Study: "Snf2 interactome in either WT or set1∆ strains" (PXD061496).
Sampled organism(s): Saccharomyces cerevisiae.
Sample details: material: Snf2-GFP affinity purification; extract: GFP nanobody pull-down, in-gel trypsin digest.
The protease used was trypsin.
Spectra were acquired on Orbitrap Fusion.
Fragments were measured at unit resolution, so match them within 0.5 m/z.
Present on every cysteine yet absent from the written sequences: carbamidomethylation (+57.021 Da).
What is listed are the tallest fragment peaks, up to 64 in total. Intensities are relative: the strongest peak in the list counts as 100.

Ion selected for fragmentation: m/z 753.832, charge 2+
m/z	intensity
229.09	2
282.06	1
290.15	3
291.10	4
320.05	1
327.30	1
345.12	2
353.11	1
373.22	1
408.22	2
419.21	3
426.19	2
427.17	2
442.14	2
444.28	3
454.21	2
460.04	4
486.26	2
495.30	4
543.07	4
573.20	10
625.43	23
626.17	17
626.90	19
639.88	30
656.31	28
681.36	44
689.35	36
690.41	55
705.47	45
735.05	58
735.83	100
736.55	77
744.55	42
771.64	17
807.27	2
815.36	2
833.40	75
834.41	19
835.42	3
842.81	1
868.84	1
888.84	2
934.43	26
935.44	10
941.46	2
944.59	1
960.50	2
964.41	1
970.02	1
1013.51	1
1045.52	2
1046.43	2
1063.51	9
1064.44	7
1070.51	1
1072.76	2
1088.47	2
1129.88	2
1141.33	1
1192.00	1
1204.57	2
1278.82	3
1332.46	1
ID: LDSQETPSTEES[+27.9949]R
Confidence: fairly high, 90%
Could also be: none found
Calculated monoisotopic mass: 1505.6482 Da
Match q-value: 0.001
From protein: SWI/SNF complex subunit SWI3 (SWI3, P32591)
Location: 86-98
Precursor neutral mass: 1505.649 Da
Labelled peaks: 290.15 is y2, 419.21 is y3, 736.55 is y6, 833.40 is y7, 934.43 is y8, 1063.51 is y9, 1278.82 is y11, 639.88 is y11^2+, 444.28 is b4, 573.20 is b5, 771.64 is b7, 1088.47 is b10, 426.19 is b4-H2O, 656.31 is b6-H2O, 744.55 is prec-H2O^2+, 834.41 is y7 iso1, 935.44 is y8 iso1, 1064.44 is y9 iso1